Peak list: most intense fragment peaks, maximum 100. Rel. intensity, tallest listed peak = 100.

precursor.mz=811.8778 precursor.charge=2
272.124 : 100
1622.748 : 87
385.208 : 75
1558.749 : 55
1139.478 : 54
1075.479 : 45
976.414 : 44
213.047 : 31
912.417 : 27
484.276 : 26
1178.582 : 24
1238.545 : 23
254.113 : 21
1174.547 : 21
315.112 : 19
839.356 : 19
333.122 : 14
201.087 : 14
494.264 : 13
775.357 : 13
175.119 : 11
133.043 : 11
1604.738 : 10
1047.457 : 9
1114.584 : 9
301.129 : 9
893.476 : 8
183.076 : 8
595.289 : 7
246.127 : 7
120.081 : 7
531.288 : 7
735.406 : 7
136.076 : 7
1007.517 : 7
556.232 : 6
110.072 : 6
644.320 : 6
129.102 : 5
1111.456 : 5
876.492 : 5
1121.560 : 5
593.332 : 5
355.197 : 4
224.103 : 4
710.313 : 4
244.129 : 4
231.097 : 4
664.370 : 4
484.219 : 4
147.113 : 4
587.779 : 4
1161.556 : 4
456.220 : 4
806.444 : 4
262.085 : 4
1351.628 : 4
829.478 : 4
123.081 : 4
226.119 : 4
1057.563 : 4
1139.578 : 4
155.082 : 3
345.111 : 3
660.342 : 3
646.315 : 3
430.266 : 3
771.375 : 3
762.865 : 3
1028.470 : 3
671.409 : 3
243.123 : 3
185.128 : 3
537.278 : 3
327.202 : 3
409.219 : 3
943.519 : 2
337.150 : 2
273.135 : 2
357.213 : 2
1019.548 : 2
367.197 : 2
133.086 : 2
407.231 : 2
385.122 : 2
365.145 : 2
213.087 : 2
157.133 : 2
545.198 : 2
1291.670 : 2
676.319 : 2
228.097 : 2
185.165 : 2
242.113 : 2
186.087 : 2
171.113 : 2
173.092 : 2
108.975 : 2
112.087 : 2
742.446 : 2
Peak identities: 110.072 H immonium; 112.087 R-NH3 immonium; 136.076 Y immonium; 157.133 AL-CO internal; 173.092 a2; 175.119 y1; 183.076 b2-H2O; 185.128 AL internal; 201.087 b2; 244.129 a3; 254.113 b3-H2O; 272.124 b3; 273.135 YH-CO internal; 301.129 YH internal; 357.213 a4; 367.197 b4-H2O; 385.208 b4; 484.276 b5; 531.288 y5-CH4SO; 545.198 YHED internal; 595.289 y5; 644.320 y11-CH4SO++; 646.315 y6-CH4SO; 676.319 y11++; 710.313 y6; 775.357 y7-CH4SO; 839.356 y7; 912.417 y8-CH4SO; 976.414 y8; 1028.470 b9; 1075.479 y9-CH4SO; 1139.478 y9; 1174.547 y10-CH4SO; 1238.545 y10; 1351.628 y11; 1622.748 precursor
Suggested sequence: [Acetyl]-GTALVYHEDM[Oxidation]TATR [firm, 99%]
Precursor error: +0.3 ppm | Share of listed intensity explained: 63% | Source protein: Polyamine deacetylase HDAC10 (HDAC10, Q969S8) | Species: Homo sapiens

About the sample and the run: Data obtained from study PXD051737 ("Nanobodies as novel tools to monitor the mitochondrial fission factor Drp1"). Species: Homo sapiens. Experimental condition: strain: U2OS; material: cell lysate pull-down (bound fraction); extract: nanotrap immunoprecipitation. Digested with trypsin. Measured on Q Exactive HF. Fragment m/z values are singly charged equivalents where a charge could be assigned, and as recorded otherwise.